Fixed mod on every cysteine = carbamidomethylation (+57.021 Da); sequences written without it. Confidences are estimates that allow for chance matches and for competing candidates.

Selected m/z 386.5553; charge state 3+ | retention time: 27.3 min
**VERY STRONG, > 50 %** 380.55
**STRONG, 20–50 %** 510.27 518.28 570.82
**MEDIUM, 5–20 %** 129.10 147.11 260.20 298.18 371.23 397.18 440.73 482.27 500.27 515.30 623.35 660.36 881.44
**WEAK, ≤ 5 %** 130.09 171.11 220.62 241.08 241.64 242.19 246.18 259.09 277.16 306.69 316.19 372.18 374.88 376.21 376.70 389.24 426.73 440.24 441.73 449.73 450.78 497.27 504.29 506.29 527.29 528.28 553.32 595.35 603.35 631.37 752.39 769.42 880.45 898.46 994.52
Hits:
  QERLIEEIK - 99%
Modified residues: none; Formula: C50H88N14O17; Mass error: -1.0 ppm; Share of listed intensity explained: 76%; Bond coverage: 7 of 8; Neutral mass: 1156.644 Da
Peak assignments: parent-H2O^3+ at 380.55, b4-NH3 at 510.27, y4 at 518.28, y2 at 260.20, b7-H2O^2+ at 440.73, y4-H2O at 500.27, b3-NH3 at 397.18, b5-NH3 at 623.35, y1 at 147.11, y8^2+ at 515.30, b7-NH3 at 881.44, y1-H2O at 129.10, y3-H2O at 371.23, y3 at 389.24, y5 at 631.37, b4 at 527.29, y1-NH3 at 130.09, y7^2+ at 450.78, b6-NH3 at 752.39, EE internal at 259.09, b8-H2O^2+ at 497.27, b6-H2O^2+ at 376.21, b8-NH3 at 994.52, y5^2+ at 316.19, b7^2+ at 449.73, b7-H2O at 880.45, y2-H2O at 242.19, b2-NH3 at 241.08, b7 at 898.46, b6-NH3^2+ at 376.70, b6 at 769.42

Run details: The sample: run type: standard. The peptide ions were fragmented by HCD. Material: synthetic peptides.